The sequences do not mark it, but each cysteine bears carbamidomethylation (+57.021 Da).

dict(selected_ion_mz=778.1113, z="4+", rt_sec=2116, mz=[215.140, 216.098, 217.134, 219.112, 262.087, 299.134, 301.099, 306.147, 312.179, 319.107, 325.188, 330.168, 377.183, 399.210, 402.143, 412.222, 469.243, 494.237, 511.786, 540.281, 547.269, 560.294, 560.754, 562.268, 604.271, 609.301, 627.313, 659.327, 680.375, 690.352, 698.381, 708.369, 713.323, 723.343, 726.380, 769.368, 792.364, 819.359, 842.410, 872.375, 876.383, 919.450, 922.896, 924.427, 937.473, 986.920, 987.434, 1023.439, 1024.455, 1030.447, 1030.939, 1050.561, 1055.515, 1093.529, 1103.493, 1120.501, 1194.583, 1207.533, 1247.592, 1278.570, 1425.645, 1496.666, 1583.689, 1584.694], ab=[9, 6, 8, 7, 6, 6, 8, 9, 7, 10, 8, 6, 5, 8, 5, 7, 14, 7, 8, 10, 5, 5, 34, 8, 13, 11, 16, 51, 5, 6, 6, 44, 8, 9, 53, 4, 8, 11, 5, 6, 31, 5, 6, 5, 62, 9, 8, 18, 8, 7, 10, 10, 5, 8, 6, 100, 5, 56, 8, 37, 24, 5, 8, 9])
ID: TLSTHSVPNISGATCSAFASPFGCPYSHR 0.99
Elemental formula: C134H201N39O43S2
Calculated mass: 3108.4182 Da
Explained intensity: 85%
Cleavages seen: 23 of 28
Protein: Protein ITPRID2 (ITPRID2, P28290)
Residues the ladder does not order: T1-L2, S3-H5, G12-A13, H28-R29
Matched peaks: y2 = 312.18; y3 = 399.21; y4 = 562.27; y5 = 659.33; y5^2 = 330.17; y6 = 819.36; y7 = 876.38; y8 = 1023.44; y9 = 1120.50; y9^2 = 560.75; y10 = 1207.53; y10^2 = 604.27; y11 = 1278.57; y12 = 1425.65; y12^2 = 713.32; y13 = 1496.67; y14 = 1583.69; y14^2 = 792.36; y15^2 = 872.38; y16^2 = 922.90; y18^2 = 986.92; y19^2 = 1030.45; b2 = 215.14; b5 = 540.28; b6 = 627.31; b7 = 726.38; b8^2 = 412.22; b9 = 937.47; b9^2 = 469.24; b10 = 1050.56; b6-H2O = 609.30; b7-H2O = 708.37; b11-H2O^2 = 560.29; a7 = 698.38; int. SGA = 216.10; int. AF = 219.11; int. TC = 262.09; int. CSA-H2O = 301.10; int. SAF = 306.15; int. CSA = 319.11; int. PNI = 325.19; int. SAFA = 377.18; y14 iso1 = 1584.69

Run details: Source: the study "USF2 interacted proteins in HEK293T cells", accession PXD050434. The sample was obtained from Homo sapiens. Sample conditions: strain: HEK293T; material: cells; genotype: overexpression of GFP-USF2; treatment: GFP-Trap pull-down (bait GFP-USF2); extract: GFP-Trap eluate. Digestion protease: trypsin. Instrument: Orbitrap Exploris 240 (fragmentation by HCD).